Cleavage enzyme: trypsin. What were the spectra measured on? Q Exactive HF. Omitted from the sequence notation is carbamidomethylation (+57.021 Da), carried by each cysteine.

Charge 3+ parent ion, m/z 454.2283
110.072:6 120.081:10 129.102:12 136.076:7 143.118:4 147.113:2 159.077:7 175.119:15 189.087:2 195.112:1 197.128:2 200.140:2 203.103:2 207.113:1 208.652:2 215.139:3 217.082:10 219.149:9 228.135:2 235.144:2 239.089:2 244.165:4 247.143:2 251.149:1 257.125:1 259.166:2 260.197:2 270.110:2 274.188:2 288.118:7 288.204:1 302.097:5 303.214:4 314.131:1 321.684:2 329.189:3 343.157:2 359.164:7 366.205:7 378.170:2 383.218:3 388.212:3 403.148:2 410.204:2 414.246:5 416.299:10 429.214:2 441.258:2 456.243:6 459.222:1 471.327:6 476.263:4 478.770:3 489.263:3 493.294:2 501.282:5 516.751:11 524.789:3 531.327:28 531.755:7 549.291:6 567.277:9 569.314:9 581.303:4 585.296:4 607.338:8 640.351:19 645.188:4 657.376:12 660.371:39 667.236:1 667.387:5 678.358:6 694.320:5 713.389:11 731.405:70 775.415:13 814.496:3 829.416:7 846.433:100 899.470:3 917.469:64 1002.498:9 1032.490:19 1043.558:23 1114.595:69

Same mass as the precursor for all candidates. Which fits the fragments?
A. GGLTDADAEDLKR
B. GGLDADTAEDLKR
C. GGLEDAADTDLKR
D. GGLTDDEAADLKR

The peptide is GGLTDADAEDLKR (A).

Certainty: confident, 99%
Assigned peaks: 175.12: y1; 189.09: int TD-CO; 197.13: int LT-H2O; 200.14: a3; 208.65: y3++; 215.14: int LT; 217.08: int TD; 228.14: b3; 270.11: int TDA-H2O; 288.12: int TDA; 302.10: int DAD; 303.21: y2; 321.68: y5-H2O++; 366.21: y6++; 403.15: int TDAD; 416.30: y3; 516.75: y9++; 531.33: y4; 567.28: y10++; 660.37: y5; 713.39: y6-H2O; 731.41: y6; 829.42: y7-NH3; 846.43: y7; 899.47: y8-H2O; 917.47: y8; 1032.49: y9